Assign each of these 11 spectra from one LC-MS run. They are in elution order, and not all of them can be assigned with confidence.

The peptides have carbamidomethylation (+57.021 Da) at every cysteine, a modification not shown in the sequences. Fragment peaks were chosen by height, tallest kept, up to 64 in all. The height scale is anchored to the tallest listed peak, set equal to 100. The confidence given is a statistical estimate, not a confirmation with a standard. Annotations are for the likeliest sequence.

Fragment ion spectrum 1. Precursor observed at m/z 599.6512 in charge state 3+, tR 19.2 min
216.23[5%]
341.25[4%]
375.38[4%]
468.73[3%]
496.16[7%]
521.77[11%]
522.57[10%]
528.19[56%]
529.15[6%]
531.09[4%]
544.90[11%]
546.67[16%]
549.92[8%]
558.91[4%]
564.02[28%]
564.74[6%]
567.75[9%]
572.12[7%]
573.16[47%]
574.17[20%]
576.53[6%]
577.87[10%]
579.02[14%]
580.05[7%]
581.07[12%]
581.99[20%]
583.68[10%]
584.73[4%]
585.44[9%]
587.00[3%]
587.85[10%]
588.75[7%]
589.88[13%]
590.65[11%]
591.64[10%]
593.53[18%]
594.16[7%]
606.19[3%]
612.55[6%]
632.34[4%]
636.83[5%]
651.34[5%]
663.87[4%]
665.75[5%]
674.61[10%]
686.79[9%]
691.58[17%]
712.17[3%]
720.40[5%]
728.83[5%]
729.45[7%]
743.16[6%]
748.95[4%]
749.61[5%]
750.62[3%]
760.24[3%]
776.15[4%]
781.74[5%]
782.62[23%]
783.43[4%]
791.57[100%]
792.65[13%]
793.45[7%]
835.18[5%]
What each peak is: no assignments
Proposed peptide: unidentified

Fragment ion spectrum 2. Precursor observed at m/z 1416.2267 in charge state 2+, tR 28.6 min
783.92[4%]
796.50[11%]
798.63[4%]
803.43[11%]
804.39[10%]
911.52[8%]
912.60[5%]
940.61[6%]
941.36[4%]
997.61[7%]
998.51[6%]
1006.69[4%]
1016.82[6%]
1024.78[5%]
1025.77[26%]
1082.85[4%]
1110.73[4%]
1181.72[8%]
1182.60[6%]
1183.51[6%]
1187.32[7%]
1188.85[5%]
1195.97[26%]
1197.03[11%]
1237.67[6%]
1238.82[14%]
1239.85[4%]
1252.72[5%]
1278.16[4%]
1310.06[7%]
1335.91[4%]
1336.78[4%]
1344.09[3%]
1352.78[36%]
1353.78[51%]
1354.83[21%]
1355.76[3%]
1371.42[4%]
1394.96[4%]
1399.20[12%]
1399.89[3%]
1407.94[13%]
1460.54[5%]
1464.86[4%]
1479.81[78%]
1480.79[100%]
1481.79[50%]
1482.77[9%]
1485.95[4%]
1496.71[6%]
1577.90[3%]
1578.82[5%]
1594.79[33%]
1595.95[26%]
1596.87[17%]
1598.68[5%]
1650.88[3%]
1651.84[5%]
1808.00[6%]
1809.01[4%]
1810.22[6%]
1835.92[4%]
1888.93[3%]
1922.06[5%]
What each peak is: 803.43 is y8 | 940.61 is y9 | 997.61 is y10 | 1181.72 is y12 | 1479.81 is y16 | 1594.79 is y17 | 1808.00 is y19 | 1195.97 is y24^2 | 911.52 is b8 | 1237.67 is b11 | 1352.78 is b12 | 1650.88 is b16 | 1577.90 is y17-NH3 | 1006.69 is b9-H2O | 912.60 is b8 M+1 | 1182.60 is y12 M+1 | 1595.95 is y17 M+1 | 1809.01 is y19 M+1
Proposed peptide: TLNIPEDKLNVN[Deamidated]GGAIALGHPVGASGCR, probability 0.90
Precursor mass error: -0.3 ppm
Backbone bonds with an ion: 9 of 27
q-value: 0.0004
From protein: Acetyl-CoA acetyltransferase (B2M23_01195, A0AAC9QRC8)

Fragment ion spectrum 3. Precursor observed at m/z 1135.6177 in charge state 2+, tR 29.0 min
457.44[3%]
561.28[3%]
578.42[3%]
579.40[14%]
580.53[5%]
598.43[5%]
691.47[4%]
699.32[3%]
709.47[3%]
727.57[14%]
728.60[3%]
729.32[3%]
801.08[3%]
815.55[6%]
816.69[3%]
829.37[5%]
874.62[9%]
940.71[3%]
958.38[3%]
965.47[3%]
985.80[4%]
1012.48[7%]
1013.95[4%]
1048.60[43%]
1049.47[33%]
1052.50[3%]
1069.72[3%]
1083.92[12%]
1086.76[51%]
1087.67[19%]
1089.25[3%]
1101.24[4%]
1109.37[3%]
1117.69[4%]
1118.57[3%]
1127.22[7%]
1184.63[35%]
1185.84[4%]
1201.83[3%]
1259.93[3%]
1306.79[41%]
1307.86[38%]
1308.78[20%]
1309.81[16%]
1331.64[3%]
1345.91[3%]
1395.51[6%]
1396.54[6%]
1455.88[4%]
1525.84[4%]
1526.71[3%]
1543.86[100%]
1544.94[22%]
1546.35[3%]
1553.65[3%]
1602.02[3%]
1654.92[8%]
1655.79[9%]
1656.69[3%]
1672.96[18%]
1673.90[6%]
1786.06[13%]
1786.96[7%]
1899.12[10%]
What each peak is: 815.55 is y9 | 985.80 is y11 | 1086.76 is y12 | 1201.83 is y13 | 1345.91 is y15 | 1543.86 is y17 | 1672.96 is y18 | 1786.06 is y19 | 1899.12 is y20 | 598.43 is b6 | 727.57 is b7 | 1184.63 is b12 | 1455.88 is b15 | 1048.60 is b23^2 | 1525.84 is y17-H2O | 1654.92 is y18-H2O | 709.47 is b7-H2O | 457.44 is a5 | 728.60 is b7 M+1 | 816.69 is y9 M+1 | 1087.67 is y12 M+1 | 1526.71 is y17-H2O M+1 | 1544.94 is y17 M+1 | 1673.90 is y18 M+1 | 1786.96 is y19 M+1
Proposed peptide: KGSVIIEPTSGN[Deamidated]TGIGLASVAAAR, probability 0.90
Precursor mass error: -3.1 ppm
Backbone bonds with an ion: 10 of 23
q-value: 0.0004

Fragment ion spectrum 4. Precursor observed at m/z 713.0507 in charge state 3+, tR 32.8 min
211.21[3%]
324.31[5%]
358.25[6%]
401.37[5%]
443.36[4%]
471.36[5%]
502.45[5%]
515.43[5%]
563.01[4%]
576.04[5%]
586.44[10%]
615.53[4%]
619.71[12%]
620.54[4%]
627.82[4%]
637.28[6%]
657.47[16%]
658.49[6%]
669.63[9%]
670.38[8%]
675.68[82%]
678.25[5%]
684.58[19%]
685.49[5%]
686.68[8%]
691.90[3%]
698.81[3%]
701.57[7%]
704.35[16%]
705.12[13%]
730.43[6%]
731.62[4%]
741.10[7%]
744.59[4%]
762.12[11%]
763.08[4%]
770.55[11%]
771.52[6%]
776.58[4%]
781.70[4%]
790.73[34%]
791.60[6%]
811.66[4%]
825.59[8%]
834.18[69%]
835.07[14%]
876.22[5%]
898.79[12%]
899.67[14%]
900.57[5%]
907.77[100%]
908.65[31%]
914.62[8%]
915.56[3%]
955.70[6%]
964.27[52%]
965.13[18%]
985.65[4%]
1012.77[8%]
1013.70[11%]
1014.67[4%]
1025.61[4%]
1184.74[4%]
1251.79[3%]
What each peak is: 515.43 is y4 | 586.44 is y5 | 657.47 is y6 | 770.55 is y7 | 899.67 is y8 | 1013.70 is y9 | 576.04 is y10^2 | 704.35 is y13^2 | 762.12 is y14^2 | 790.73 is y15^2 | 834.18 is y16^2 | 907.77 is y17^2 | 964.27 is y18^2 | 1012.77 is y19^2 | 211.21 is b2 | 324.31 is b3 | 471.36 is b4 | 615.53 is b6 | 730.43 is b7 | 563.01 is b11^2 | 684.58 is b13^2 | 741.10 is b14^2 | 776.58 is b15^2 | 876.22 is b17^2 | 898.79 is y17-H2O^2 | 443.36 is a4 | 619.71 is y11^2 or b12^2 | 658.49 is y6 M+1 | 771.52 is y7 M+1 | 1014.67 is y9 M+1
Proposed peptide: LPIFSGN[Deamidated]GLSHNELAAQIVR, probability 0.98
Precursor mass error: -1.2 ppm
Backbone bonds with an ion: 15 of 19
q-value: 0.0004
From protein: V-type ATP synthase beta chain (atpB, A0AAC9QXH6)

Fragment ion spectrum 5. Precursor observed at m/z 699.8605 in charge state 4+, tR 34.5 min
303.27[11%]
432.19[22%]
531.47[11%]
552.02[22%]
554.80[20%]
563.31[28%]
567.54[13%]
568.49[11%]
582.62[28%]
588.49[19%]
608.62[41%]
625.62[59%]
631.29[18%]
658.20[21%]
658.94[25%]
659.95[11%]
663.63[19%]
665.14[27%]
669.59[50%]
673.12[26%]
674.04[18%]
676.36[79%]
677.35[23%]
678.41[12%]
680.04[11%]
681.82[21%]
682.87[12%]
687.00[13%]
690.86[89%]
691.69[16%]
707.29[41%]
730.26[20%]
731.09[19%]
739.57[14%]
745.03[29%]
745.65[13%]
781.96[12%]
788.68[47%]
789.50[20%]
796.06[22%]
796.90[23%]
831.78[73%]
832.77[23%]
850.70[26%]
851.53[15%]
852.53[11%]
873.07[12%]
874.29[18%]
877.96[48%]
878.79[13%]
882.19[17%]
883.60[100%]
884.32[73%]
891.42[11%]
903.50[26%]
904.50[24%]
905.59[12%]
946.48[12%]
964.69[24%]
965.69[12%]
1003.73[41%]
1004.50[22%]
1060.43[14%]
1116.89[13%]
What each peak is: 303.27 is y3 | 432.19 is y4 | 563.31 is y5 | 676.36 is y6 | 903.50 is y8 | 567.54 is y10^2 | 552.02 is b9^2 | 608.62 is b10^2 | 796.06 is b13^2 | 882.19 is b15^2 | 946.48 is b16^2 | 1003.73 is b17^2 | 669.59 is b17^3 | 707.29 is b18^3 | 1116.89 is b19^2 | 788.68 is b20^3 | 883.60 is b23^3 | 831.78 is b14^2 or b21^3 | 677.35 is y6 M+1
Proposed peptide: VIHQHIMNELPFMATENIIMEGVK with an M+2 precursor, probability 0.95
Backbone bonds with an ion: 12 of 23
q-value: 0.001
From protein: Adenylosuccinate lyase (purB, A0AAC9QVI5)

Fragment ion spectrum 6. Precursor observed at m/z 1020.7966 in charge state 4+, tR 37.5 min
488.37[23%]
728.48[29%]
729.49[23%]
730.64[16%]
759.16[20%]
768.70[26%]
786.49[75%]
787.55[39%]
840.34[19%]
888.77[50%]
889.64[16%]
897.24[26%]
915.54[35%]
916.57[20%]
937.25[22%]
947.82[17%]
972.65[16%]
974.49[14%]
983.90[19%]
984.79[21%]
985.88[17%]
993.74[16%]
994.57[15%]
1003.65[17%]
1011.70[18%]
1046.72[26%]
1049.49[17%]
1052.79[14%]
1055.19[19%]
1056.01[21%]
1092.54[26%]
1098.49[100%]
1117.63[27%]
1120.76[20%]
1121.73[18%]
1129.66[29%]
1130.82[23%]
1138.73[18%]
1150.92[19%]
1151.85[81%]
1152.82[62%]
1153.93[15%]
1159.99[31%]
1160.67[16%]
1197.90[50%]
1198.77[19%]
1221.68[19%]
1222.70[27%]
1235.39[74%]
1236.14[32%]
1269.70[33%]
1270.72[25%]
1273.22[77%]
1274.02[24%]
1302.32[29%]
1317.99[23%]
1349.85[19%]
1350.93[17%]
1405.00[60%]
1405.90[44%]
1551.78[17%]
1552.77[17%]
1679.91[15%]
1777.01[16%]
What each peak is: 488.37 is y4 | 729.49 is y6 | 786.49 is y7 | 915.54 is y8 | 1129.66 is y10 | 1349.85 is y12 | 888.77 is y16^2 | 993.74 is y18^2 | 1405.00 is y25^2 | 1197.90 is y32^3 | 728.48 is b7 | 1138.73 is b11 | 1269.70 is b12 | 1046.72 is b19^2 | 1151.85 is b21^2 | 1055.19 is b29^3 | 1159.99 is b32^3 | 1235.39 is b34^3 | 1120.76 is b11-H2O | 787.55 is y7 M+1 | 916.57 is y8 M+1 | 1130.82 is y10 M+1 | 1270.72 is b12 M+1 | 1350.93 is y12 M+1
Proposed peptide: KGSITQIPILSMPEDDKTHPIPDLTGYITEGQIILSR with an M+3 precursor, probability 0.90
Backbone bonds with an ion: 14 of 36

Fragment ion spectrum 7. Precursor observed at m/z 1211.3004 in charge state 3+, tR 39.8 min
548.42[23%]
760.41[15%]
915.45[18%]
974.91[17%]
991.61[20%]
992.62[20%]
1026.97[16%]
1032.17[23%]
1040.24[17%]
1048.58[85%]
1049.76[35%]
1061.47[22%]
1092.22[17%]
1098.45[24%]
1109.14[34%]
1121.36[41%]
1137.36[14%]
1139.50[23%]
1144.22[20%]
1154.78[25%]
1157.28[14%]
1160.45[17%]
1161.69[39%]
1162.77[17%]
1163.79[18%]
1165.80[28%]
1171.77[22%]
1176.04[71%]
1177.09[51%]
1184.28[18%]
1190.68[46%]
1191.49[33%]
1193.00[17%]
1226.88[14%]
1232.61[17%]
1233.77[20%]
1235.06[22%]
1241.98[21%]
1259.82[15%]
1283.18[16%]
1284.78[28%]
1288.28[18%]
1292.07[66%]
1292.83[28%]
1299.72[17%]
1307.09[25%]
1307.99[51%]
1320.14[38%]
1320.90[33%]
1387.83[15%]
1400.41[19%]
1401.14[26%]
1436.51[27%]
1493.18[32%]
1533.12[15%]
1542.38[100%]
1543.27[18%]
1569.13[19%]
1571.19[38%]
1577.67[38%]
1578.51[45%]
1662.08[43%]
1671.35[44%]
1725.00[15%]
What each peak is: 548.42 is y6 | 760.41 is y8 | 991.61 is y10 | 1048.58 is y11 | 1161.69 is y12 | 1232.61 is y13 | 1121.36 is b21^2 | 1292.07 is b25^2 | 1401.14 is b27^2 | 1436.51 is b28^2 | 1493.18 is b29^2 | 1542.38 is b30^2 | 1577.67 is b31^2 | 1671.35 is b33^2 | 1226.88 is b24-H2O^2 | 1283.18 is b25-H2O^2 | 1662.08 is b33-H2O^2 | 1049.76 is y11 M+1 | 1162.77 is y12 M+1
Proposed peptide: VWMQ[Deamidated]IISDVTGKPIVVTEDAGASALGCAIVASVGSK with an M+1 precursor, probability 0.70; or VWMQIISDVTGKPIVVTEDAGASALGCAIVASVGSK with an M+2 precursor, probability 0.20
The extra dalton could be deamidation or an isotope peak.

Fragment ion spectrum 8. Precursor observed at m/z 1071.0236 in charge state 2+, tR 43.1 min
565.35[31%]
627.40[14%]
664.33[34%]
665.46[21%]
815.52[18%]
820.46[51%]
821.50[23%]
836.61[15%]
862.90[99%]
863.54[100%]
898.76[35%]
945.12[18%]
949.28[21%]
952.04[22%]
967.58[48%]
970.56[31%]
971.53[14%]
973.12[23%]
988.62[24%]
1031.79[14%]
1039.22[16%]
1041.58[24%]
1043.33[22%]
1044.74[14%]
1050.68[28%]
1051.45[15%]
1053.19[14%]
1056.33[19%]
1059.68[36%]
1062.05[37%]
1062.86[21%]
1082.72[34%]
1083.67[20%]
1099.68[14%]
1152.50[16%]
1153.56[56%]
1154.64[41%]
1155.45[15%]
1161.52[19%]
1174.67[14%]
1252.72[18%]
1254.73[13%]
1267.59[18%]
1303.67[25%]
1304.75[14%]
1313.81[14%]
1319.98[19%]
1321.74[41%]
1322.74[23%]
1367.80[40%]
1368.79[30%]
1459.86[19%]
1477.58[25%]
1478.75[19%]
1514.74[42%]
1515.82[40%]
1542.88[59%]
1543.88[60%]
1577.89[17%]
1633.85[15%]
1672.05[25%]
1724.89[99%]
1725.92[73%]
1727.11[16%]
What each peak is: 565.35 is y5 | 664.33 is y6 | 820.46 is y8 | 967.58 is y9 | 1082.72 is y10 | 1153.56 is y11 | 1252.72 is y12 | 1367.80 is y13 | 1514.74 is y14 | 1724.89 is y16 | 862.90 is y16^2 | 898.76 is y17^2 | 949.28 is y18^2 | 627.40 is b6 | 988.62 is b9 | 1059.68 is b10 | 1174.67 is b11 | 1321.74 is b12 | 1477.58 is b14 | 1633.85 is b16 | 970.56 is b9-H2O | 1041.58 is b10-H2O | 1303.67 is b12-H2O | 1062.05 is precursor-H2O^2 | 821.50 is y8 M+1 | 1083.67 is y10 M+1 | 1154.64 is y11 M+1 | 1304.75 is b12-H2O M+1 | 1322.74 is b12 M+1 | 1368.79 is y13 M+1 | 1478.75 is b14 M+1 | 1515.82 is y14 M+1 | 1725.92 is y16 M+1
Proposed peptide: DETAPIFN[Deamidated]VADFGVVGDVFK, probability 0.98
Precursor mass error: -1.8 ppm
Backbone bonds with an ion: 13 of 19
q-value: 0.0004
From protein: Electron transfer flavoprotein subunit alpha (B2M23_01170, A0A0U3GD27)

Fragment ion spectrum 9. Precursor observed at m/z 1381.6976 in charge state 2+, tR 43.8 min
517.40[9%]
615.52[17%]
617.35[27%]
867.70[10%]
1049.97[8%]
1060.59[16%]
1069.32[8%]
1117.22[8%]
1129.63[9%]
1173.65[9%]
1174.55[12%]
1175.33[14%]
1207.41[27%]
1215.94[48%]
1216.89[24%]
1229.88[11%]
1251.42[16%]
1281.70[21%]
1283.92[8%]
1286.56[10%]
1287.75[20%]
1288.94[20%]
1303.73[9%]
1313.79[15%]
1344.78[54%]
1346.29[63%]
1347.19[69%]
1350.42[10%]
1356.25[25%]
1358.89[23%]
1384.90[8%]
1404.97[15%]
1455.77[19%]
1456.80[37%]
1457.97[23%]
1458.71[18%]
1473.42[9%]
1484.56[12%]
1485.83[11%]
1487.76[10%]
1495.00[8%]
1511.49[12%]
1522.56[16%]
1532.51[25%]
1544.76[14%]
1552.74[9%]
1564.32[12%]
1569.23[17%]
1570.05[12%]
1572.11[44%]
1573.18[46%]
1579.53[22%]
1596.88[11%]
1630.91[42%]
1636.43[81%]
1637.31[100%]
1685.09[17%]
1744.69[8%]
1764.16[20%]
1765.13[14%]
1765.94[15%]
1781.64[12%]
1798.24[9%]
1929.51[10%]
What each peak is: 517.40 is y5 | 1060.59 is y10 | 1174.55 is y11 | 1287.75 is y12 | 1344.78 is y13 | 1572.11 is y15 | 1685.09 is y16 | 1215.94 is y23^2 | 617.35 is b6 | 1173.65 is b11-NH3 | 1456.80 is b14-H2O | 1288.94 is y12 M+1 | 1573.18 is y15 M+1
Proposed peptide: ISMPGMMDTILNLGLNDETVVGLAEK with an M+1 precursor, probability 0.90
Backbone bonds with an ion: 9 of 25
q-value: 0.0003

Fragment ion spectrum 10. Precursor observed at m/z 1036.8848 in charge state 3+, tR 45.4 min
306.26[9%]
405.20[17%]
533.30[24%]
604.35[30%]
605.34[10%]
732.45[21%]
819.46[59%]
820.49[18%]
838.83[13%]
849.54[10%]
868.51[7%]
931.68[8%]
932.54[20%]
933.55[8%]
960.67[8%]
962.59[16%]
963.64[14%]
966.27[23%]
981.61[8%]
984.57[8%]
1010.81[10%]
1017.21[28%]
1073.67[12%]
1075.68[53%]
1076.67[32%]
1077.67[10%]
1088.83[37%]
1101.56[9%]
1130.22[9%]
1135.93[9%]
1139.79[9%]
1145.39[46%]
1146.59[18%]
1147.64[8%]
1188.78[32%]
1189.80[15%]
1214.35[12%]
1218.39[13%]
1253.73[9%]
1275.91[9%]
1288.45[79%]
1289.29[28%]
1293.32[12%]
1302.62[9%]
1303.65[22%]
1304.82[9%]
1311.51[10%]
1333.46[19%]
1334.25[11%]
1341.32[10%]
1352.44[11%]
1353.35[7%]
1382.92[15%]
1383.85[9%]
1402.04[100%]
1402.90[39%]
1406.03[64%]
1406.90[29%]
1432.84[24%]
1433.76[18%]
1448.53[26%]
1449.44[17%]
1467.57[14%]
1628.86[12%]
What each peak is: 306.26 is y2 | 405.20 is y3 | 533.30 is y4 | 604.35 is y5 | 732.45 is y6 | 819.46 is y7 | 932.54 is y8 | 1146.59 is y10 | 838.83 is y15^2 | 960.67 is y17^2 | 1017.21 is y18^2 | 1073.67 is y19^2 | 1130.22 is y20^2 | 1406.03 is y25^2 | 849.54 is b8 | 962.59 is b9 | 1075.68 is b10 | 1303.65 is b12 | 1432.84 is b13 | 981.61 is b18^2 | 1088.83 is b20^2 | 1145.39 is b21^2 | 1288.45 is b24^2 | 1352.44 is b25^2 | 1402.04 is b26^2 | 1467.57 is b27^2 | 1188.78 is b11 or b22^2 | 605.34 is y5 M+1 | 820.49 is y7 M+1 | 933.55 is y8 M+1 | 1076.67 is b10 M+1 | 1147.64 is y10 M+1 | 1304.82 is b12 M+1 | 1433.76 is b13 M+1
Proposed peptide: ALLPEPDILILDEPTSMLDVISQAQVMR with an M+1 precursor, probability 0.99
Backbone bonds with an ion: 16 of 27
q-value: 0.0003

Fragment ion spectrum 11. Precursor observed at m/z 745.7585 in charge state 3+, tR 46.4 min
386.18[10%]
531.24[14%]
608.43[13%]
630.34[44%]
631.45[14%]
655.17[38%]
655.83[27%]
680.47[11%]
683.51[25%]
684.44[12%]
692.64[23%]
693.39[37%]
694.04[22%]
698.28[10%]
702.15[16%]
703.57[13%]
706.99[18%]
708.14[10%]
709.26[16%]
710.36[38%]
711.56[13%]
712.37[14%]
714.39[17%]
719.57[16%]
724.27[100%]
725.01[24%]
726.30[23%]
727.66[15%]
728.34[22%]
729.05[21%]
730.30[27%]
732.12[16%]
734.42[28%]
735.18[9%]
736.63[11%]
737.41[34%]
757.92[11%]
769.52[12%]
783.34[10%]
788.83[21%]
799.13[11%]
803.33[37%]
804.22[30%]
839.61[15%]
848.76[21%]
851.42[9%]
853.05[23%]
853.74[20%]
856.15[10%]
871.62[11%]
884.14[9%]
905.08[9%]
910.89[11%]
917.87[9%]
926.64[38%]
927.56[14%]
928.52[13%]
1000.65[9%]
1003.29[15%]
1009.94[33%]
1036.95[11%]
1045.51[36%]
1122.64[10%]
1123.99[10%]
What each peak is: 531.24 is y5 | 630.34 is y6 | 871.62 is y8 | 655.17 is y12^2 | 926.64 is b8 | 1122.64 is b10 | 803.33 is b14^2 | 853.05 is b15^2 | 1009.94 is b18^2 | 1045.51 is b19^2 | 386.18 is y4-NH3 | 1000.65 is y9 or b18-H2O^2 | 631.45 is y6 M+1 | 927.56 is b8 M+1
Proposed peptide: ITN[Deamidated]IQELLPVLEQIVQQGAK, probability 0.65; or ITNIQ[Deamidated]ELLPVLEQIVQQGAK, probability 0.15; or anything else, probability 0.20
The peaks do not settle the modification site.

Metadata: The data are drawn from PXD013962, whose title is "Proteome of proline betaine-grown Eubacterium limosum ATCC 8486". The sample analysed here came from Eubacterium limosum. The sample: strain: ATCC 8486; material: cells; medium: defined medium with 50 mM proline betaine; treatment: growth substrate proline betaine. Protease used: trypsin. The mass spectrometer was Orbitrap Fusion. Fragment masses are of low resolution, good to about 0.5 m/z.